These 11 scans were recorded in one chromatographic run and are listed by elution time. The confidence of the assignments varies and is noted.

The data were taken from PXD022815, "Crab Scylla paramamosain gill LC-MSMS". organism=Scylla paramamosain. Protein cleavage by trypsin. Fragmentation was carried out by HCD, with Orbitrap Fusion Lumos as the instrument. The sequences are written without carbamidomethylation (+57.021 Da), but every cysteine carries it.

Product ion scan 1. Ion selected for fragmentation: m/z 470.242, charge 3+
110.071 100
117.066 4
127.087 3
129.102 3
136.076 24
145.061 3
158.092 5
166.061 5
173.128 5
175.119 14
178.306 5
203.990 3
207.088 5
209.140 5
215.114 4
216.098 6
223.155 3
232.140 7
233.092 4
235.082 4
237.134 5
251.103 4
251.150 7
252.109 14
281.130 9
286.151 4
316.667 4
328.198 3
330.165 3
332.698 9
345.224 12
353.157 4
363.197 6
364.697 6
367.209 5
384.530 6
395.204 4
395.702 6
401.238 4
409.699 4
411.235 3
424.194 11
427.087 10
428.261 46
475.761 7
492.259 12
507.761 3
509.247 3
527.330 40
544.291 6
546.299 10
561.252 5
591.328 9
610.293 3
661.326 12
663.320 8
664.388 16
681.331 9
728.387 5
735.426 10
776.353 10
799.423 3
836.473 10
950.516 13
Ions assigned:
m/z 175.119: y1
m/z 232.140: y2
m/z 345.224: y3
m/z 492.259: y4
m/z 591.328: y5
m/z 728.387: y6
m/z 364.697: y6^2
m/z 799.423: y7
m/z 507.761: y9^2
m/z 384.530: y10^3
m/z 145.061: b2
m/z 395.204: b4
m/z 509.247: b5
m/z 610.293: b6
m/z 681.331: b7
m/z 409.699: b8^2
m/z 158.092: y1-NH3
m/z 215.114: y2-NH3
m/z 328.198: y3-NH3
m/z 428.261: y4-CH4SO
m/z 527.330: y5-CH4SO
m/z 664.388: y6-CH4SO
m/z 332.698: y6-CH4SO^2
m/z 735.426: y7-CH4SO
m/z 836.473: y8-CH4SO
m/z 950.516: y9-CH4SO
m/z 475.761: y9-CH4SO^2
m/z 663.320: b7-H2O
m/z 117.066: a2
m/z 367.209: a4
m/z 353.157: int HNT
m/z 424.194: int HNTA
m/z 110.071: imm. H
Proposed peptide: GSLHNTAHVM[+15.9949]LGR, high, 99%
PTMs: oxidation on M10; Chemical formula: C58H97N21O18S; Backbone bonds with an ion: 11 of 12; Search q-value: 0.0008

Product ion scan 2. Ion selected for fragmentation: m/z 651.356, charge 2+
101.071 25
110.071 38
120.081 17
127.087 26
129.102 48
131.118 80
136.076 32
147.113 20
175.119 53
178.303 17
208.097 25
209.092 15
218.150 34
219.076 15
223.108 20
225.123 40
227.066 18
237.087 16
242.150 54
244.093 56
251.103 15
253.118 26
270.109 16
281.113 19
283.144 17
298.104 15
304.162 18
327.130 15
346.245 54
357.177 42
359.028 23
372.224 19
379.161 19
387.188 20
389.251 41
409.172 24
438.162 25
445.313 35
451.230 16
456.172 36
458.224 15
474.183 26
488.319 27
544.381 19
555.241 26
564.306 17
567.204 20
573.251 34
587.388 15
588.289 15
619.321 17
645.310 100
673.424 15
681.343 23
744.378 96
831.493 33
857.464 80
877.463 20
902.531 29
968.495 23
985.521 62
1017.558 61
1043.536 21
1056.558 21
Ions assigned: none
Proposed peptide: not identified

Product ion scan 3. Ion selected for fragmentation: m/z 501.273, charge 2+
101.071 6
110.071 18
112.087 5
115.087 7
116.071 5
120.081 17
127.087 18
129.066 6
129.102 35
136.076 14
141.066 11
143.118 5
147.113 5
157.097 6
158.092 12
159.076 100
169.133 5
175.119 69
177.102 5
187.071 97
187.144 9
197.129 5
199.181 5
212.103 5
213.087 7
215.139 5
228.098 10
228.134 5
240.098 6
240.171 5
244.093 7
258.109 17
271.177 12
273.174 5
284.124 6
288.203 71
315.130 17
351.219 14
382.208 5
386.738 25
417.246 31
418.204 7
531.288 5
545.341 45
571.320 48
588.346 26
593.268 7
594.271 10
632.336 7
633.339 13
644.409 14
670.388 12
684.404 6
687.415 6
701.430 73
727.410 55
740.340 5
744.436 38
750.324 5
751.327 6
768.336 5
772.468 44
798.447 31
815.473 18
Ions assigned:
m/z 175.119: y1
m/z 288.203: y2
m/z 417.246: y3
m/z 588.346: y4
m/z 687.415: y5
m/z 744.436: y6
m/z 815.473: y7
m/z 187.071: b2
m/z 258.109: b3
m/z 315.130: b4
m/z 158.092: y1-NH3
m/z 271.177: y2-NH3
m/z 571.320: y4-NH3
m/z 670.388: y5-NH3
m/z 727.410: y6-NH3
m/z 798.447: y7-NH3
m/z 240.098: b3-H2O
m/z 159.076: a2
m/z 101.071: int AG-CO
m/z 129.066: int AG
m/z 129.102: int GV-CO
m/z 157.097: int GV
m/z 228.134: int AGV
m/z 112.087: imm. R-NH3
Proposed peptide: DAAGVK[+43.0058]EIR, fairly high, 85%
PTMs: carbamylation on K6; Chemical formula: C41H72N14O15; Backbone bonds with an ion: 7 of 8; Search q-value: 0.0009

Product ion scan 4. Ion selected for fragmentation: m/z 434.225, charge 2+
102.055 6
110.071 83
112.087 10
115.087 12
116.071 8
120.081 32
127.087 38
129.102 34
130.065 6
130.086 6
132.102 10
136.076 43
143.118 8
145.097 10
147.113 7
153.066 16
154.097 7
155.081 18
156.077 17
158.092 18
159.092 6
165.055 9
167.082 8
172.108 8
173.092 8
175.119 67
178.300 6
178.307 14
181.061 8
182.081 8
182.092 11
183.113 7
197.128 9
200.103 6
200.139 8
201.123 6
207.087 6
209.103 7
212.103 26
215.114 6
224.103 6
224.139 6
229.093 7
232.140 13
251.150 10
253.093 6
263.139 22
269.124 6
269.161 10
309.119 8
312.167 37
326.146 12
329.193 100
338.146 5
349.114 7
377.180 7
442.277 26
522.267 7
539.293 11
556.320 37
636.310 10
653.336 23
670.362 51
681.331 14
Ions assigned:
m/z 175.119: y1
m/z 232.140: y2
m/z 329.193: y3
m/z 442.277: y4
m/z 556.320: y5
m/z 670.362: y6
m/z 636.310: b6
m/z 158.092: y1-NH3
m/z 215.114: y2-NH3
m/z 312.167: y3-NH3
m/z 539.293: y5-NH3
m/z 653.336: y6-NH3
m/z 326.146: int PNN
m/z 112.087: imm. R-NH3
Proposed peptide: [+43.0058]-GPNNLPGR, fairly high, 90%
PTMs: carbamylation on the N-terminus; Chemical formula: C35H58N14O12; Backbone bonds with an ion: 6 of 7; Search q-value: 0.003

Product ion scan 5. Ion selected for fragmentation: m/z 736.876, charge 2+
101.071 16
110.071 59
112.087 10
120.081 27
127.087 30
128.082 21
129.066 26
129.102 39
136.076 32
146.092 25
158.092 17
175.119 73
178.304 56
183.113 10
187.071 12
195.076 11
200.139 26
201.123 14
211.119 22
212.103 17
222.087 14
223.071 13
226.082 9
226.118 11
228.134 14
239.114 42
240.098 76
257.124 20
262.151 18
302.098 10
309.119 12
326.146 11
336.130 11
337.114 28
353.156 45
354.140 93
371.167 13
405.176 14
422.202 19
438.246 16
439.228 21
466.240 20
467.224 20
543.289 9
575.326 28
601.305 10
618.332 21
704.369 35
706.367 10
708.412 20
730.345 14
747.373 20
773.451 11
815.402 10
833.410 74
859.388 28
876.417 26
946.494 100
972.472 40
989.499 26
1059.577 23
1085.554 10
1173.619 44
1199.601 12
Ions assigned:
m/z 175.119: y1
m/z 262.151: y2
m/z 618.332: y5
m/z 747.373: y6
m/z 876.417: y7
m/z 989.499: y8
m/z 257.124: b2
m/z 371.167: b3
m/z 158.092: y1-NH3
m/z 601.305: y5-NH3
m/z 730.345: y6-NH3
m/z 859.388: y7-NH3
m/z 972.472: y8-NH3
m/z 1085.554: y9-NH3
m/z 1199.601: y10-NH3
m/z 239.114: b2-H2O
m/z 240.098: b2-NH3
m/z 353.156: b3-H2O
m/z 354.140: b3-NH3
m/z 466.240: b4-H2O
m/z 467.224: b4-NH3
m/z 101.071: a1
m/z 200.139: int NI-CO
m/z 228.134: int NI
m/z 112.087: imm. R-NH3
Proposed peptide: QQNIIEEANK[+43.0058]SR, medium, 70%

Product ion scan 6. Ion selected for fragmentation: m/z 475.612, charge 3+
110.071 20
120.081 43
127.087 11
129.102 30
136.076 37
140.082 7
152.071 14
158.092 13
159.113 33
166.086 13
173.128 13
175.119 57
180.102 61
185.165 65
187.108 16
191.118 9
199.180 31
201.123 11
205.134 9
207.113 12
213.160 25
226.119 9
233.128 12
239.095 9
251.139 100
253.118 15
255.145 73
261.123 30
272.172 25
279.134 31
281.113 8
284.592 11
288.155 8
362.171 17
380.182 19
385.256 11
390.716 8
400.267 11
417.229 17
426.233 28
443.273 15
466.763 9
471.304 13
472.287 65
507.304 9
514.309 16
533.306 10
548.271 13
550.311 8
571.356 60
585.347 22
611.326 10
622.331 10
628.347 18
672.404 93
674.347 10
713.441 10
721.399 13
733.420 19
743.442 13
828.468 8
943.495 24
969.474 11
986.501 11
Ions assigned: none
Proposed peptide: no confident match

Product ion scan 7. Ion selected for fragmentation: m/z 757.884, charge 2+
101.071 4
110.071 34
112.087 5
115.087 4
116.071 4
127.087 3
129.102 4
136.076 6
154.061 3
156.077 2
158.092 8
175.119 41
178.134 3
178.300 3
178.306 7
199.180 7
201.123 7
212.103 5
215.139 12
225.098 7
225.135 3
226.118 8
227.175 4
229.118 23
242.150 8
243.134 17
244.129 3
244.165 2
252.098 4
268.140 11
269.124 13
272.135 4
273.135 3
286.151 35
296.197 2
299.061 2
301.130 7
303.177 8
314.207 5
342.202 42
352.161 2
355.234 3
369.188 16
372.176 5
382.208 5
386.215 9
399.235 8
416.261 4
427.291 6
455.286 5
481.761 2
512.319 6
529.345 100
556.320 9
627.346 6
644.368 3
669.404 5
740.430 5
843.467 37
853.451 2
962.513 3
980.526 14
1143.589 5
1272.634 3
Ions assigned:
m/z 175.119: y1
m/z 386.215: y3
m/z 556.320: y5
m/z 669.404: y6
m/z 843.467: y8
m/z 980.526: y9
m/z 1143.589: y10
m/z 1272.634: y11
m/z 243.134: b2
m/z 372.176: b3
m/z 158.092: y1-NH3
m/z 272.135: y2-NH3
m/z 369.188: y3-NH3
m/z 962.513: y9-H2O
m/z 481.761: y9-H2O^2
m/z 215.139: a2
m/z 382.208: int GLPN
m/z 110.071: imm. H
m/z 112.087: imm. R-NH3
m/z 136.076: imm. Y
Proposed peptide: LEEYHSSLGLPNR, high, 99%
PTMs: none; Chemical formula: C66H103N19O22; Backbone bonds with an ion: 8 of 12; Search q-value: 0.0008

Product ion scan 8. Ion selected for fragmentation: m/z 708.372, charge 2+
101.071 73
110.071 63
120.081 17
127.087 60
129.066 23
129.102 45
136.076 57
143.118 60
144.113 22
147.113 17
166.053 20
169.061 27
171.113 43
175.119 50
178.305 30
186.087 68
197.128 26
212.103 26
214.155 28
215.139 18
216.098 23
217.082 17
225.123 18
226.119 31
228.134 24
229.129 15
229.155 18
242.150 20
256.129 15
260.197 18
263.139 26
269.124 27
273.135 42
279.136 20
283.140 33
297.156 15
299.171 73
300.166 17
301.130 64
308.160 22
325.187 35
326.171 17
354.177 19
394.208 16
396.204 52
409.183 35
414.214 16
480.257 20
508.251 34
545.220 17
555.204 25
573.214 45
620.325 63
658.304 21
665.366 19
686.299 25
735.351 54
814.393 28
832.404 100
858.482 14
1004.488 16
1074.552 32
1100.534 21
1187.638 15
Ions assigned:
m/z 147.113: y1
m/z 260.197: y2
m/z 620.325: y6
m/z 735.351: y7
m/z 832.404: y8
m/z 1004.488: y10
m/z 171.113: b2
m/z 299.171: b3
m/z 129.102: y1-H2O
m/z 814.393: y8-H2O
m/z 143.118: a2
m/z 573.214: int PN[+0.9840]GSSE
m/z 101.071: imm. Q
Proposed peptide: AVQLTAPN[+0.9840]GSSEIK, high, 99%
PTMs: deamidation on N8; Chemical formula: C60H102N16O23; Backbone bonds with an ion: 8 of 13; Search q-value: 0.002

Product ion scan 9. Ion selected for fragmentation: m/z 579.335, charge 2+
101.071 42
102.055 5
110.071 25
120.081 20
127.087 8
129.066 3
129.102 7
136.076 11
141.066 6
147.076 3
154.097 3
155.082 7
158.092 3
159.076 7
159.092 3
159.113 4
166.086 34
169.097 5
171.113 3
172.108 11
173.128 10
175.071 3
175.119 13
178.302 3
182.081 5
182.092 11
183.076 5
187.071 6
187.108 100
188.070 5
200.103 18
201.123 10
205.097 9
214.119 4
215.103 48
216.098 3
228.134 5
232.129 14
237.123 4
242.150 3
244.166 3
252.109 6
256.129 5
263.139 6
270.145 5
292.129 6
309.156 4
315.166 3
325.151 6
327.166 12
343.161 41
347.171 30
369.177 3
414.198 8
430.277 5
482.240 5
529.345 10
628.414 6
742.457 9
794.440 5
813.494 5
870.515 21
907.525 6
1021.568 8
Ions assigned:
m/z 175.119: y1
m/z 430.277: y4
m/z 529.345: y5
m/z 628.414: y6
m/z 742.457: y7
m/z 813.494: y8
m/z 870.515: y9
m/z 175.071: b2
m/z 158.092: y1-NH3
m/z 270.145: b3-H2O
m/z 327.166: b4-H2O
m/z 147.076: a2
Proposed peptide: SSLGANVVIAAR, fairly high, 90%
PTMs: none; Chemical formula: C49H88N16O16; Backbone bonds with an ion: 8 of 11; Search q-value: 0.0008

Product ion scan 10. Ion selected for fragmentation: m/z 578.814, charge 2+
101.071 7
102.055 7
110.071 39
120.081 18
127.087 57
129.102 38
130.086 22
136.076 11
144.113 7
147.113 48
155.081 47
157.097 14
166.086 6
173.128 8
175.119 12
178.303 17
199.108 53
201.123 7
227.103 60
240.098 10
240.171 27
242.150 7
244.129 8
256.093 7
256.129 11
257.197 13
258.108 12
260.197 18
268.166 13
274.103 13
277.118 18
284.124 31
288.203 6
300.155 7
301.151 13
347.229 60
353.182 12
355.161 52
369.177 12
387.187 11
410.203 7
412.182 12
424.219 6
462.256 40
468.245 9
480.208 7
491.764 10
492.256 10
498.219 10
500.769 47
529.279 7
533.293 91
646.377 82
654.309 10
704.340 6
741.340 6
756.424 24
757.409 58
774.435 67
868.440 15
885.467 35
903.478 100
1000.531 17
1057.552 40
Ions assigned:
m/z 147.113: y1
m/z 260.197: y2
m/z 347.229: y3
m/z 462.256: y4
m/z 533.293: y5
m/z 646.377: y6
m/z 774.435: y7
m/z 903.478: y8
m/z 1000.531: y9
m/z 500.769: y9^2
m/z 1057.552: y10
m/z 529.279: y10^2
m/z 157.097: b2
m/z 130.086: y1-NH3
m/z 756.424: y7-H2O
m/z 757.409: y7-NH3
m/z 885.467: y8-H2O
m/z 491.764: y9-H2O^2
m/z 492.256: y9-NH3^2
m/z 129.102: a2
m/z 127.087: int GP-CO
m/z 155.081: int GP
m/z 173.128: int SL-CO
m/z 199.108: int PE-CO
m/z 201.123: int SL
m/z 227.103: int PE
m/z 240.098: int EQ-H2O
m/z 242.150: int QL
m/z 256.093: int ADS-H2O
m/z 258.108: int EQ
m/z 274.103: int ADS
m/z 284.124: int GPE
m/z 300.155: int LAD
m/z 355.161: int PEQ
m/z 387.187: int LADS
m/z 412.182: int GPEQ
m/z 468.245: int PEQL
m/z 654.309: int PEQLAD
m/z 101.071: imm. Q
m/z 102.055: imm. E
Proposed peptide: VGPEQLADSLK, high, 99%
PTMs: none; Chemical formula: C50H85N13O18; Backbone bonds with an ion: 10 of 10; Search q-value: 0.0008

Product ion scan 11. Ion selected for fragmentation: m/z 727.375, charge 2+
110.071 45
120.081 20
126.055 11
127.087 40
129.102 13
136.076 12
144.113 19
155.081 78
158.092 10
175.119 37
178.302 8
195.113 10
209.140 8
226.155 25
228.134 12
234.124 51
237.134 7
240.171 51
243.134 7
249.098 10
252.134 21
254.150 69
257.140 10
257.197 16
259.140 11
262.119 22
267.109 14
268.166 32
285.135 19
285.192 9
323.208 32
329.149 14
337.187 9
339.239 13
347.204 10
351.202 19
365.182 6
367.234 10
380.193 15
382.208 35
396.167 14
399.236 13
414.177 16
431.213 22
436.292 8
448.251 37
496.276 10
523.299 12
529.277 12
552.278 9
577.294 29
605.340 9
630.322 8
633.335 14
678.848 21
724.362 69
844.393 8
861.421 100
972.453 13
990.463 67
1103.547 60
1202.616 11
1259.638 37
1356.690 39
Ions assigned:
m/z 175.119: y1
m/z 347.204: y3
m/z 448.251: y4
m/z 577.294: y5
m/z 724.362: y6
m/z 861.421: y7
m/z 431.213: y7^2
m/z 990.463: y8
m/z 1103.547: y9
m/z 552.278: y9^2
m/z 1202.616: y10
m/z 1259.638: y11
m/z 630.322: y11^2
m/z 1356.690: y12
m/z 678.848: y12^2
m/z 195.113: b2
m/z 252.134: b3
m/z 351.202: b4
m/z 158.092: y1-NH3
m/z 259.140: y2-NH3
m/z 844.393: y7-NH3
m/z 972.453: y8-H2O
m/z 234.124: b3-H2O
m/z 323.208: a4
m/z 127.087: int PG-CO
m/z 155.081: int PG
m/z 243.134: int LE
m/z 249.098: int EH-H2O
m/z 254.150: int PGV
m/z 257.140: int HF-CO
m/z 267.109: int EH
m/z 285.135: int HF
m/z 367.234: int PGVL
m/z 380.193: int LEH
m/z 396.167: int EHF-H2O
m/z 414.177: int EHF
m/z 496.276: int PGVLE
m/z 633.335: int PGVLEH
m/z 110.071: imm. H
m/z 120.081: imm. F
Proposed peptide: PPGVLEHFETATR, high, 99%
PTMs: none; Chemical formula: C65H100N18O20; Backbone bonds with an ion: 11 of 12; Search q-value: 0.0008